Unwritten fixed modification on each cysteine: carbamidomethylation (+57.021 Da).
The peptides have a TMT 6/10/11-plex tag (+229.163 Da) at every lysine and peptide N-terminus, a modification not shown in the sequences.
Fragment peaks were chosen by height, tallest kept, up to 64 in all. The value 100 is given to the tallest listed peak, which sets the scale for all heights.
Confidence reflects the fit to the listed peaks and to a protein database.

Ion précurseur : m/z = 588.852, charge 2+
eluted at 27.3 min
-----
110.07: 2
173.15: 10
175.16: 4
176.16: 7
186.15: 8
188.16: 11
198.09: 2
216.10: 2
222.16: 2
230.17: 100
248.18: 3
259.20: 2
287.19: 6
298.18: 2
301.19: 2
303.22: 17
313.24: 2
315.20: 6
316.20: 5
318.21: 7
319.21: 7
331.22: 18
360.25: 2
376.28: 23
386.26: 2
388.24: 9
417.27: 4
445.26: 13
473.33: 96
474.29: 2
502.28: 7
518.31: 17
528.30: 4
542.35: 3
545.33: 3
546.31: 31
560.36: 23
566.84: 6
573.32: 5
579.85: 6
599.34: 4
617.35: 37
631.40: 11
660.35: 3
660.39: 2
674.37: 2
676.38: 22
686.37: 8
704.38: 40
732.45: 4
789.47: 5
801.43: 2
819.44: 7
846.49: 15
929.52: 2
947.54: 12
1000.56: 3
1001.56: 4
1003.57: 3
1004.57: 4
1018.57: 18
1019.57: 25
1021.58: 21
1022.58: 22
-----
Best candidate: TGGTASPK [almost certain, 99%]
Mods: only the fixed ones
Elemental formula: C45[13C]8H91N11[15N]2O16
Bonds covered: 7 of 7
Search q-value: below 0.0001
Order taken from the database: none
Peaks accounted for: 376.28 y1, 473.33 y2, 560.36 y3, 631.40 y4, 316.20 y4++, 732.45 y5, 789.47 y6, 846.49 y7, 331.22 b1, 388.24 b2, 445.26 b3, 546.31 b4, 617.35 b5, 704.38 b6, 801.43 b7, 542.35 y3-H2O, 528.30 b4-H2O, 599.34 b5-H2O, 686.37 b6-H2O, 303.22 a1, 360.25 a2, 417.27 a3, 518.31 a4, 676.38 a6, 579.85 precursor-H2O++, 198.09 int GGT-H2O, 216.10 int GGT, 230.17 intact tag

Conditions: Organism(s): Mus musculus. Sample details: strain: C57BL/6J background; material: hippocampus; time: postnatal day 20; extract: total proteome (phospho-enrichment flow-through), high-pH reversed-phase fraction; tmt mix: 5 control and 5 Ndr1/2 double knockout hippocampi; fraction: high-pH fraction 4. Proteolysis: trypsin. Acquisition details: instrument Orbitrap Eclipse, fragmentation HCD.